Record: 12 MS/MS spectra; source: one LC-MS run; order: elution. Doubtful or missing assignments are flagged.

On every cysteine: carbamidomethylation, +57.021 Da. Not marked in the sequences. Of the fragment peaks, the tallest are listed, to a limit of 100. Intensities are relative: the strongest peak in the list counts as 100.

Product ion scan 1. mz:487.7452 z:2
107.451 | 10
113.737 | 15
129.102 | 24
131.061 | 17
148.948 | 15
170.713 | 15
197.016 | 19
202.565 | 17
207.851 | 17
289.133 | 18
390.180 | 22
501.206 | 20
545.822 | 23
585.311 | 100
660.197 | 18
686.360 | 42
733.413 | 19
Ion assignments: y_5 = 585.311, y_6 +T = 686.360, b_2 +CK = 289.133, b_3 +T = 390.180
Best hit: CKTPQGQR
Certainty: high

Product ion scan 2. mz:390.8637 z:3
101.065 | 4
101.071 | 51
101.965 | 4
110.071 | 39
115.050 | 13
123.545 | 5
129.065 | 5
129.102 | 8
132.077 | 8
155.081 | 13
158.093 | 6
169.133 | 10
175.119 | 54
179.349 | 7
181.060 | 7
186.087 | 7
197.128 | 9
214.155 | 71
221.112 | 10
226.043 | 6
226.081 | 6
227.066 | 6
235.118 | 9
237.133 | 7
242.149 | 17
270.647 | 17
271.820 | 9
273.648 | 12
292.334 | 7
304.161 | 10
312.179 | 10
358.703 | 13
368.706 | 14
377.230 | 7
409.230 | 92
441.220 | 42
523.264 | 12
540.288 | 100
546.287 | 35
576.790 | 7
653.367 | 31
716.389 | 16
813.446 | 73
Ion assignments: y_1 +R = 175.119, y_2 +H = 312.179, y_3 +P = 409.230, y_4 +H = 546.287, y_4^2+ = 273.648, y_6 +GL = 716.389, y_6^2+ = 358.703, y_7 +P = 813.446, b_2 +GG = 115.050, y_1-17 = 158.093, b_3-17 = 226.081, internal PG = 155.081, internal GQ = 186.087, internal HP = 235.118, imm(Q) = 101.071, imm(H) = 110.071
Best hit: GGQDPGLHPHR
Certainty: very high

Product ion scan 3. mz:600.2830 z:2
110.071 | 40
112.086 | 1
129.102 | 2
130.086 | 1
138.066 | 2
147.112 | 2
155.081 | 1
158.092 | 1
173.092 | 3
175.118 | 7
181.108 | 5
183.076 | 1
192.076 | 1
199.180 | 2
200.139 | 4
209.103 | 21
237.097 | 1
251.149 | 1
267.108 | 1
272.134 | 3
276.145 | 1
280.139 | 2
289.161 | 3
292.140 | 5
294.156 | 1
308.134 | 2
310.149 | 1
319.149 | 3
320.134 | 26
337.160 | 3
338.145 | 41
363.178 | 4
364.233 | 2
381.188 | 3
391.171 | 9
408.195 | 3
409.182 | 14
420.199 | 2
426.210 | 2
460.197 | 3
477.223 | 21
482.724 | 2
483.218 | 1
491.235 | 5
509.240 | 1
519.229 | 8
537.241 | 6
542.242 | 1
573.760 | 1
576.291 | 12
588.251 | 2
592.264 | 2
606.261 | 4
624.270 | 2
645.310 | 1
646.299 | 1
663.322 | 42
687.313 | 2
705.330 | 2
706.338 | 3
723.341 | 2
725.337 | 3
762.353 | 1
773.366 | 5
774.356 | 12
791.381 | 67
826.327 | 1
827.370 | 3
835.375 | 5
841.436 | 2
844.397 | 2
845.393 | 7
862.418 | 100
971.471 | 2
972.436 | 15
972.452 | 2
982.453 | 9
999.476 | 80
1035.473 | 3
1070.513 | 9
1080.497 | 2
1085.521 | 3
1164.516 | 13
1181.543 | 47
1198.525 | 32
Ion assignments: y_1 +R = 175.118, y_2 +N = 289.161, y_3 +M = 420.199, y_4 +G = 477.223, y_5 +V = 576.291, y_6 +S = 663.322, y_7 +Q = 791.381, y_8 +A = 862.418, y_9 +H = 999.476, y_10 +A = 1070.513, b_3 +EAH = 338.145, b_4 +A = 409.182, b_5 +Q = 537.241, b_6 +S = 624.270, b_7 +V = 723.341, y_1-17 = 158.092, y_2-17 = 272.134, y_4-17 = 460.197, y_5-17^2+ = 280.139, y_6-18 = 645.310, y_6-17 = 646.299, y_7-18 = 773.366, y_7-17 = 774.356, y_8-17 = 845.393, y_9-17 = 982.453, y_9-18^2+ = 491.235, b_2-18 = 183.076, b_3-18 = 320.134, b_4-18 = 391.171, b_5-18 = 519.229, b_6-18 = 606.261, b_7-18 = 705.330, b_8-18 = 762.353, a_2 = 173.092, a_3 = 310.149, a_4 = 381.188, internal AH-28 = 181.108, internal AH = 209.103, internal HAQ = 337.160, internal AHAQ = 408.195, imm(H) = 110.071, imm(R-17) = 112.086
Best hit: EAHAQSVGMNR
Certainty: very high

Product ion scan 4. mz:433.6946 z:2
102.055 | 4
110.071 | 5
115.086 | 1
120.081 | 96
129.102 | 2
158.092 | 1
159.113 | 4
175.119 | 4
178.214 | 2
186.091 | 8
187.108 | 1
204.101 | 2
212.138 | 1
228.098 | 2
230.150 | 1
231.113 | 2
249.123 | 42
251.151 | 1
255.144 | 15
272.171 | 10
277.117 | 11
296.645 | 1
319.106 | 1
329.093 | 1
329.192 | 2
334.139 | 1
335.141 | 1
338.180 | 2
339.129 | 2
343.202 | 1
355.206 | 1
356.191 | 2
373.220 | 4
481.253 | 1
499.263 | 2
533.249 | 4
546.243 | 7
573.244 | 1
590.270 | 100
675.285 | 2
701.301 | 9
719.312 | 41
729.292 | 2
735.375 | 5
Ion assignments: y_1 +R = 175.119, y_2 +P = 272.171, y_3 +T = 373.220, y_4 +C = 533.249, y_5 +G = 590.270, y_6 +E = 719.312, b_2 +FE = 277.117, b_3 +G = 334.139, y_1-17 = 158.092, y_2-17 = 255.144, y_3-18 = 355.206, y_3-17 = 356.191, y_5-17 = 573.244, y_6-18 = 701.301, a_2 = 249.123, internal GCT = 319.106, imm(E) = 102.055, imm(F) = 120.081
Best hit: FEGCTPR
Certainty: very high

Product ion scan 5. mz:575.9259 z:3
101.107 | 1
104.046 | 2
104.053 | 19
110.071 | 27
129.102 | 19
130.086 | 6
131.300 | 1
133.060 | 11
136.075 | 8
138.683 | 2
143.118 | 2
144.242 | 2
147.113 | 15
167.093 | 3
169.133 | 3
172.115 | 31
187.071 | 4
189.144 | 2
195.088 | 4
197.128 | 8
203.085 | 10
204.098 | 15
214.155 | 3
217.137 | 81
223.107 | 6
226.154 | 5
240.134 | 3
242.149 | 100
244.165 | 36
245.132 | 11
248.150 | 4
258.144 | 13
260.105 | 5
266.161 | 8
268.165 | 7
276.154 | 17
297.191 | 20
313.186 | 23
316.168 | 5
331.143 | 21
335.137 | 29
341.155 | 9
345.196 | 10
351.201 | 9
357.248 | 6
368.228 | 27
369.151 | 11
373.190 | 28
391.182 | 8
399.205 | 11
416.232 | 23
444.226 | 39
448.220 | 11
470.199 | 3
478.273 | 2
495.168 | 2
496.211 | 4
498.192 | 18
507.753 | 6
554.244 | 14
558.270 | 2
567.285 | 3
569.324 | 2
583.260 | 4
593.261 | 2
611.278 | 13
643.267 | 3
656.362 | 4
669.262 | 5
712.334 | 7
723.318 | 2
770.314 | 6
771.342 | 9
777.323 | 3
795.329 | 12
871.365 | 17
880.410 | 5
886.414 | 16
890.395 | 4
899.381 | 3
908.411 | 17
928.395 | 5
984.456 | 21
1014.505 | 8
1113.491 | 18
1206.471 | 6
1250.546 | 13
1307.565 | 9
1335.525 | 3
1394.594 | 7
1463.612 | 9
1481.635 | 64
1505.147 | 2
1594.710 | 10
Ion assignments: y_1 +K = 147.113, y_2 +E = 276.154, y_3 +D = 391.182, y_4 +Y = 554.244, y_5 +D = 669.262, y_5^2+ = 335.137, y_6 +T = 770.314, y_7 +T = 871.365, y_8 +L = 984.456, y_9 +E = 1113.491, y_10 +H = 1250.546, y_11 +G = 1307.565, y_12 +S = 1394.594, y_13 +S = 1481.635, y_14 +I = 1594.710, b_2 +MI = 245.132, y_1-18 = 129.102, y_1-17 = 130.086, y_2-18 = 258.144, y_13-18 = 1463.612, a_2 = 217.137, internal SSGH = 369.151, internal TDYD = 495.168, imm(K) = 101.107, imm(M) = 104.053, imm(H) = 110.071, imm(Y) = 136.075
Best hit: MISSGHELTTDYDEK
Certainty: very high

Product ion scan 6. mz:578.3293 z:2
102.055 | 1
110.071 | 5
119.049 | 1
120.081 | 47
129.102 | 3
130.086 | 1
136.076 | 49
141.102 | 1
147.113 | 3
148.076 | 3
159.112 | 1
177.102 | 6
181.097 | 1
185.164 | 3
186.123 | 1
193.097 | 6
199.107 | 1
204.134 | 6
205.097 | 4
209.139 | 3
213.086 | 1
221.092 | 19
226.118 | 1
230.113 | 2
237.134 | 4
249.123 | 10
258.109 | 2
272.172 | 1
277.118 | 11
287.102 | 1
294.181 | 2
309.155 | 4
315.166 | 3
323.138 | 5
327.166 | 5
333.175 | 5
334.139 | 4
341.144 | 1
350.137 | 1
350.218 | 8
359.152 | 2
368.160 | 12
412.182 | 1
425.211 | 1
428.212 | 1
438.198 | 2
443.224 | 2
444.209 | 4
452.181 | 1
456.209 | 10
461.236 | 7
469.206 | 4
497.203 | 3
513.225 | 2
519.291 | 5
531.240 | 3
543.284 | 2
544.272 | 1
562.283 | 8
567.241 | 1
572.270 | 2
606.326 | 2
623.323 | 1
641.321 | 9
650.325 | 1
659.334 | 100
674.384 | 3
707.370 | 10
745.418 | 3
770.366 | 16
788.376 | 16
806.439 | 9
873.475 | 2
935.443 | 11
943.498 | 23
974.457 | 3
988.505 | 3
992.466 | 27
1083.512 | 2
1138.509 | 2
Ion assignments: y_1 +K = 147.113, y_2 +F = 294.181, y_4 +PQ = 519.291, y_5 +S = 606.326, y_6 +T = 707.370, y_7 +V = 806.439, y_8 +H = 943.498, b_3 +VIH = 350.218, y_1-18 = 129.102, y_1-17 = 130.086, a_2 = 185.164, internal HVTS = 425.211, imm(H) = 110.071, imm(F) = 120.081
Best hit: VIHVTSPQFK
Certainty: very high

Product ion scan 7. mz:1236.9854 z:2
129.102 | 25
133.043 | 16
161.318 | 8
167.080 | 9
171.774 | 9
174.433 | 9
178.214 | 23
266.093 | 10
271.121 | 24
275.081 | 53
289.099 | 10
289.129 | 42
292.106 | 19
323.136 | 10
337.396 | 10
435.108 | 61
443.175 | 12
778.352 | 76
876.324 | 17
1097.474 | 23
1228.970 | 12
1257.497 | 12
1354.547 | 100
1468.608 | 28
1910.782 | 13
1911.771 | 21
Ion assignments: y_6 = 778.352, y_9 +GFD = 1097.474, y_10 +C = 1257.497, y_11 +P = 1354.547, y_12 +N = 1468.608, y_16 = 1910.782, b_2 +CN = 275.081, b_3 +C = 435.108, b_7 = 876.324, a_1 = 133.043, internal PTDE = 443.175, y_16 13C = 1911.771
Best hit: CNCKPTDENPCGFDSECLNR
Certainty: high

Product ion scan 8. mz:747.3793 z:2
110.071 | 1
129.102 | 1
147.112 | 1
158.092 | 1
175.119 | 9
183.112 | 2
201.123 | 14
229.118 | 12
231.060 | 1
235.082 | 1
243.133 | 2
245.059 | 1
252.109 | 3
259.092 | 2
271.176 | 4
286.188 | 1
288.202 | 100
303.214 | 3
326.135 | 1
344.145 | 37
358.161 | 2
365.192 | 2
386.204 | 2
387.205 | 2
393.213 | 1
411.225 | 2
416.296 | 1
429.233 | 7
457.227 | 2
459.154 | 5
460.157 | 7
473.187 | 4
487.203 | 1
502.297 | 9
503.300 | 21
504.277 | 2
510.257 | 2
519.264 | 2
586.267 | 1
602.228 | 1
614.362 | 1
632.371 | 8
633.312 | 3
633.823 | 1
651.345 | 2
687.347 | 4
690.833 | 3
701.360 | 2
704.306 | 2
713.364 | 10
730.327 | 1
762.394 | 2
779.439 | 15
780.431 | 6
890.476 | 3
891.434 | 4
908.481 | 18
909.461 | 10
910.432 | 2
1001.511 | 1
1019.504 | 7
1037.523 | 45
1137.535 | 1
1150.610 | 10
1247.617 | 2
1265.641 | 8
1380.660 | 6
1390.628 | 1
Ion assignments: y_1 +K = 147.112, y_2 +R = 303.214, y_3 +I = 416.296, y_5 +ES = 632.371, y_6 +F = 779.439, y_7 +E = 908.481, y_8 +E = 1037.523, y_8^2+ = 519.264, y_9 +I = 1150.610, y_10 +D = 1265.641, y_11 +D = 1380.660, y_11^2+ = 690.833, b_2 +LD = 229.118, b_3 +D = 344.145, b_4 +I = 457.227, b_5 +E = 586.267, y_1-18 = 129.102, y_2-17 = 286.188, y_5-18 = 614.362, y_7-18 = 890.476, y_8-18 = 1019.504, y_8-18^2+ = 510.257, y_10-18 = 1247.617, b_3-18 = 326.135, a_2 = 201.123, a_4 = 429.233, internal DD = 231.060, internal IE = 243.133, internal EE = 259.092, internal DIE = 358.161, internal DDIE = 473.187, internal DIEE = 487.203
Best hit: LDDIEEFESIRK
Certainty: very high

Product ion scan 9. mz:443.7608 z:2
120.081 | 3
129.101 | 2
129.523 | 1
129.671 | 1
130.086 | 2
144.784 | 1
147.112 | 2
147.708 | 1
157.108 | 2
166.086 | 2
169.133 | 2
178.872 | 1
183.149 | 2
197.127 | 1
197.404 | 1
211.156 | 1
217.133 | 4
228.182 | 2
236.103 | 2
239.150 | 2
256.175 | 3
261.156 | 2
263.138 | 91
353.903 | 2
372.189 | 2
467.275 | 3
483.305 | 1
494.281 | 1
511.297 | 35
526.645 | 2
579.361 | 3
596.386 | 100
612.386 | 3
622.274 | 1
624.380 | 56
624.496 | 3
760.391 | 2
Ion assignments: y_1 +F = 166.086, y_2 +P = 263.138, b_5 = 624.380, a_5 = 596.386, imm(F) = 120.081
Best hit: REKLPPF
Certainty: low

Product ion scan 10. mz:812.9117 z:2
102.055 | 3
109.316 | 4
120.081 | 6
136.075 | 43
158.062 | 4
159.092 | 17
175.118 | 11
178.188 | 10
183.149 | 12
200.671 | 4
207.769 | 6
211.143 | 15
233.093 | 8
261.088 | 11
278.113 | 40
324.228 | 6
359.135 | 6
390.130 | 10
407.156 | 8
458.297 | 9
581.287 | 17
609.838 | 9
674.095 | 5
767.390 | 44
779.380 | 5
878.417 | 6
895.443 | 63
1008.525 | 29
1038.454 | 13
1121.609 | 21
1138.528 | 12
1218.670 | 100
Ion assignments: y_1 +R = 175.118, y_4 +CVF = 581.287, y_6 +SV = 767.390, y_7 +Q = 895.443, y_8 +L = 1008.525, y_9 +L = 1121.609, y_10 +P = 1218.670, y_10^2+ = 609.838, b_2 +YN = 278.113, b_3 +E = 407.156, y_7-17 = 878.417, b_2-17 = 261.088, b_3-17 = 390.130, internal PL-28 = 183.149, internal PL = 211.143, internal PLL = 324.228, imm(E) = 102.055, imm(F) = 120.081, imm(Y) = 136.075
Best hit: YNEPLLQSVCVFR
Certainty: very high

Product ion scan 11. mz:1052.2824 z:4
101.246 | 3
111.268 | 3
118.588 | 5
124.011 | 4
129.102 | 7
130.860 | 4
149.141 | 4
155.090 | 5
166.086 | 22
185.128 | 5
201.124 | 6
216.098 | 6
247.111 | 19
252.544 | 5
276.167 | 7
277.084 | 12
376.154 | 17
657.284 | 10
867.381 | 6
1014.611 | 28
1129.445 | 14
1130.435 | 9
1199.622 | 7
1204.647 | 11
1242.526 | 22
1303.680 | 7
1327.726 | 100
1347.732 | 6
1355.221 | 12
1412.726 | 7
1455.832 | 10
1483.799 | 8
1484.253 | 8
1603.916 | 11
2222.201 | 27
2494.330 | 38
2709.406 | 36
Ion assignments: y_4^2+ = 276.167, y_8 = 1014.611, y_11 +PSE = 1327.726, y_12 +K = 1455.832, y_22 = 2494.330, y_24 +SQ = 2709.406, y_24^2+ = 1355.221, b_2 +VM[Oxidation] = 247.111, b_3 +E = 376.154, b_10 = 1129.445, b_11 +I = 1242.526, y_1-18 = 129.102, internal IA = 185.128, internal IS = 201.124, internal SQ = 216.098, internal M[Oxidation]E = 277.084
Best hit: VM[Oxidation]EPDPNSENIAAISQSSVGSDLFVFKPSEPRPLYIQK
Certainty: high

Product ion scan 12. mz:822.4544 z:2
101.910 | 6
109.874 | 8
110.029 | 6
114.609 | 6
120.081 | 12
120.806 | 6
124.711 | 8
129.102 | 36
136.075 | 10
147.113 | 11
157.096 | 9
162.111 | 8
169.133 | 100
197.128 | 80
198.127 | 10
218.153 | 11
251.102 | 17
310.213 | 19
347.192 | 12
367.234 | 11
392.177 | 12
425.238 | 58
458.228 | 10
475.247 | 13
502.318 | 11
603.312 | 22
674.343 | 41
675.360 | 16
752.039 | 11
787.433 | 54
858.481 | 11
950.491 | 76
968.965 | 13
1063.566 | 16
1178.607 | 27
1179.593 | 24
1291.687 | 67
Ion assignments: y_1 +K = 147.113, y_3 +AE = 347.192, y_4 +Q = 475.247, y_5 +Q = 603.312, y_6 +A = 674.343, y_7 +L = 787.433, y_8 +Y = 950.491, y_9 +L = 1063.566, y_10 +D = 1178.607, y_11 +L = 1291.687, b_2 +GV = 157.096, y_4-17 = 458.228, a_2 = 129.102, internal VP-28 = 169.133, internal VP = 197.128, internal PVL = 310.213, internal PVLD = 425.238, imm(Y) = 136.075
Best hit: GVPVLDLYLAQQAEK
Certainty: very high

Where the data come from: Digestion protease: trypsin. Analysis was carried out on Orbitrap Fusion Lumos.